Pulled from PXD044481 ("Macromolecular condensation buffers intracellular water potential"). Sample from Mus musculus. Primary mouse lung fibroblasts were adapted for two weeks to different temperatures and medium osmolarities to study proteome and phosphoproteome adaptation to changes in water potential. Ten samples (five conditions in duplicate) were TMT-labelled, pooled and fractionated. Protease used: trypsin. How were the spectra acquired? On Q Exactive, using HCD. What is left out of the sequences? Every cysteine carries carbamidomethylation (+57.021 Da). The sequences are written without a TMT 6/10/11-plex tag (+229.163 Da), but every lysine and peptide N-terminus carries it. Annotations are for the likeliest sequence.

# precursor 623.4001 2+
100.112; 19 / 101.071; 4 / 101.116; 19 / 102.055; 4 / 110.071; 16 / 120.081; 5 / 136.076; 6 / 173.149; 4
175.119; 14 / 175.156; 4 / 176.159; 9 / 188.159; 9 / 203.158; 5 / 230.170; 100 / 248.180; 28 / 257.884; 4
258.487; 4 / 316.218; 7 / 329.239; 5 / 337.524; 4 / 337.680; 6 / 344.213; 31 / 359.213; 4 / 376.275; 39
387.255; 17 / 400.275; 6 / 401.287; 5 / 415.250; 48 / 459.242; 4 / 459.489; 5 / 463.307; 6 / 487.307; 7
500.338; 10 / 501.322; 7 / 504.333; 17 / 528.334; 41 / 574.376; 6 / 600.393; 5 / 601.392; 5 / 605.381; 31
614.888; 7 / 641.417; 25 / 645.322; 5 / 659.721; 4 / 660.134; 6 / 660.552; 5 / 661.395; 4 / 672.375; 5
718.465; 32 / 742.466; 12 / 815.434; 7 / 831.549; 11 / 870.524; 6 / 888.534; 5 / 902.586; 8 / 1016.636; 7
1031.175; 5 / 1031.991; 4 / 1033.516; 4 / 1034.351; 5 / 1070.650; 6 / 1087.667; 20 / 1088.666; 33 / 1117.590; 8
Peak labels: 376.275 y1 +K | 504.333 y2 +Q | 605.381 y3 +T | 718.465 y4 +L | 831.549 y5 +I | 902.586 y6 +A | 344.213 b1 +N | 415.250 b2 +A | 528.334 b3 +I | 641.417 b4 +L | 742.466 b5 +T | 870.524 b6 +Q | 487.307 y2-NH3 | 316.218 a1 | 387.255 a2 | 500.338 a3 | 614.888 prec-NH3^2 | 101.071 imm Q | 230.170 cleaved tag
Top hit: NAILTQK
Match confidence: 99%
PTMs: only the fixed ones | Chemical formula: C50[13C]8H102N12[15N]2O15 | Calculated mass: 1244.7858 Da | Error: -0.1 ppm | Protein: Dimethylaniline monooxygenase [N-oxide-forming] 2 (Fmo2, Q8K2I3) | Taxon: Mus musculus | Precursor neutral mass: 1244.786 Da | Order not fixed by the main ion series: none